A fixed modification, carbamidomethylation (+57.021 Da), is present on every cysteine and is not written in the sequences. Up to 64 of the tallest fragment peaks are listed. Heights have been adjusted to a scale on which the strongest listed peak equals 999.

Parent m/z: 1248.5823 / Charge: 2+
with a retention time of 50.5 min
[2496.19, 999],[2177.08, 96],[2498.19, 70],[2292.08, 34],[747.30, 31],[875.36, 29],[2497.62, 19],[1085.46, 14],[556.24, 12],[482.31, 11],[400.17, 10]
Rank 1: GFDPGASN(deam)GAPIGGGIDYGFYPIPR, 55%; alternatively other, 45%
Precursor neutral mass: 2495.150 Da
Fragment annotation:
y4 482.31
b8 747.30
b10 875.36
y22 2177.08
y23 2292.08
prec 2496.19

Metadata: Material from Flavobacterium johnsoniae was analysed. The proteins had been digested by trypsin. Recorded on timsTOF Pro.